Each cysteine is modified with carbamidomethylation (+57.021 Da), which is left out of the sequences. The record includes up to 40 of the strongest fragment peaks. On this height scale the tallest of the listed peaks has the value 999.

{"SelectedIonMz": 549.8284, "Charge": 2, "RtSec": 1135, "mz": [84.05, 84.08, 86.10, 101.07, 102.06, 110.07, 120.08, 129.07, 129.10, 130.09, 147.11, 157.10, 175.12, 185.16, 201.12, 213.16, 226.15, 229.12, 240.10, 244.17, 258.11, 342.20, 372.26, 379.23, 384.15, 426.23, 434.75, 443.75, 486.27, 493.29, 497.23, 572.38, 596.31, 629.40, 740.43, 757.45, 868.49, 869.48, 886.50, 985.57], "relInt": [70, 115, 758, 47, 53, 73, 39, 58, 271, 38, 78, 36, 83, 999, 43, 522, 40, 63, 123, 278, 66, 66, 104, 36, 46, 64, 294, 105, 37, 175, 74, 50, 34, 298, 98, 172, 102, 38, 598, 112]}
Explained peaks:
mz,ion
147.11,y1
244.17,y2
372.26,y3
572.38,y5
629.40,y6
757.45,y7
379.23,y7^2
886.50,y8
443.75,y8^2
985.57,y9
493.29,y9^2
213.16,b2
342.20,b3
129.10,y1-H2O
130.09,y1-NH3
226.15,y2-H2O
740.43,y7-NH3
868.49,y8-H2O
869.48,y8-NH3
434.75,y8-H2O^2
596.31,b6-H2O
185.16,a2
201.12,internal SI
229.12,internal VE
240.10,internal EQ-H2O
258.11,internal EQ
84.05,immonium E-H2O
84.08,immonium K-NH3
86.10,immonium L/I
101.07,immonium Q
102.06,immonium E
Peptide: IVEQGSIKPK, probability 99%
Mods: none
Calculated mass: 1097.6445 Da
Precursor error: -2.0 ppm
Explained intensity: 92%
Bonds covered: 8 of 9
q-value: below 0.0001
Precursor neutral mass: 1097.642 Da

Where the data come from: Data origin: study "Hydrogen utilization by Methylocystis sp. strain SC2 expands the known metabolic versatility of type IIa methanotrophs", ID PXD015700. In terms of species, the sample is from Methylocystis hydrogenophila. Sample details: strain: SC2; material: cells. Proteins were digested with trypsin. Data acquired on Q Exactive.